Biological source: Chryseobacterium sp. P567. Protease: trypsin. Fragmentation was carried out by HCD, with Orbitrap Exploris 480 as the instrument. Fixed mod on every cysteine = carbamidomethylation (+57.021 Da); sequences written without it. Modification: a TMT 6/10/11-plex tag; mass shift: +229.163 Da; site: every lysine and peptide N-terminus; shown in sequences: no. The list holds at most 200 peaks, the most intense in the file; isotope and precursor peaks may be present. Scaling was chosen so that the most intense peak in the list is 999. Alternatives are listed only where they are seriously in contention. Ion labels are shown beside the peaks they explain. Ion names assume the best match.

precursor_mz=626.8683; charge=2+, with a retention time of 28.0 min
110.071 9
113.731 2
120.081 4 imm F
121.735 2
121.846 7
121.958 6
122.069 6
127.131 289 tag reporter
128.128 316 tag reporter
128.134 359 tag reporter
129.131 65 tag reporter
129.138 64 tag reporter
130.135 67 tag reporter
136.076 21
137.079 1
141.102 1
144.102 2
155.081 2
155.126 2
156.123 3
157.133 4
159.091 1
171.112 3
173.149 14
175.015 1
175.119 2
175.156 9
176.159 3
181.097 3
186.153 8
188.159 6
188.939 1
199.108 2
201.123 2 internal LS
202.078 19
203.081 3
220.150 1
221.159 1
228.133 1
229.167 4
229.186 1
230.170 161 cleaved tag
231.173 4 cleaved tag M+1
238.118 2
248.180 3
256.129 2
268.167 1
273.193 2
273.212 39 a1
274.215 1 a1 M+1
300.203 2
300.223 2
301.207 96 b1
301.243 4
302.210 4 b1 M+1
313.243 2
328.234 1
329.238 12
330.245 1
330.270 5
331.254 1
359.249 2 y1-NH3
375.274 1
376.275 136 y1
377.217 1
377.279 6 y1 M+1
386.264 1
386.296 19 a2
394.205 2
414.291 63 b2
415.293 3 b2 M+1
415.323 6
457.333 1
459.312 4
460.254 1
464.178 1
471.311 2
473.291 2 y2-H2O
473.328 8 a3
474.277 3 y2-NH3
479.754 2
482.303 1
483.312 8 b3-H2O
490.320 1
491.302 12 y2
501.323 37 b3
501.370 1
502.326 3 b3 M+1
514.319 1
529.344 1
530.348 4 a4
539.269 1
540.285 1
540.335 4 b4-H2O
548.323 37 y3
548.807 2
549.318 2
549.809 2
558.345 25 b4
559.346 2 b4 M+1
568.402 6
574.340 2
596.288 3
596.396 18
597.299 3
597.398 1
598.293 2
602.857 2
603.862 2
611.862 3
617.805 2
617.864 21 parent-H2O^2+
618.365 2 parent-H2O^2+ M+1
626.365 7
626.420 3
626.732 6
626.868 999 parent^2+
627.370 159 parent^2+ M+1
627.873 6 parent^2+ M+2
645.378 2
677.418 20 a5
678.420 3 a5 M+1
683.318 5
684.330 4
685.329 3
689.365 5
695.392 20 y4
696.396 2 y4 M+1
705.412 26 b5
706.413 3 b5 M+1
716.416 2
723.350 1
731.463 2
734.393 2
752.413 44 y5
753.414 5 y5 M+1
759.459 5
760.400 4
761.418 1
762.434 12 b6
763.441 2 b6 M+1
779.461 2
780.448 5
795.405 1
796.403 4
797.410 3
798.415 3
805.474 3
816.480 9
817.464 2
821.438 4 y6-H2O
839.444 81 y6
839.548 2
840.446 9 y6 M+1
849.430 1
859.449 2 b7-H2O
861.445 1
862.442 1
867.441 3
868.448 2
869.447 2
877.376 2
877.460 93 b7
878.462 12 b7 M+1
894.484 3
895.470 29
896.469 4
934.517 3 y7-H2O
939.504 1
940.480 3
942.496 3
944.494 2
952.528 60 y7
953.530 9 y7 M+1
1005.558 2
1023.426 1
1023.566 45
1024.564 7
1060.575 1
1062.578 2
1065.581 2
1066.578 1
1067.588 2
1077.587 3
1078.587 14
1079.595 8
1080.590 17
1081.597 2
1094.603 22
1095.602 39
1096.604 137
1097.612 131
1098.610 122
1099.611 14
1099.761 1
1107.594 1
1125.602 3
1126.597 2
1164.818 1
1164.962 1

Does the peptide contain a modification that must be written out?
None to report.

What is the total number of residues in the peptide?
Residue count: 8.

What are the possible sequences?
ALSGFGDK
Assignment confidence: almost certain, 99%
Could also be: none close

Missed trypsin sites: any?
No missed cleavages.

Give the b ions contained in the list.
b1, b2, b3, b4, b5, b6 and b7.

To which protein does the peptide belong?
Anion permease (EG352_09910, A0AAD0YW82, Chryseobacterium indologenes), residues 82 to 89; number of other genes with the same peptide: 2.

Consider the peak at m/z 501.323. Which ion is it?
For m/z 501.323, the assignment is b3: the first 3 residues (ALS), charge 1+.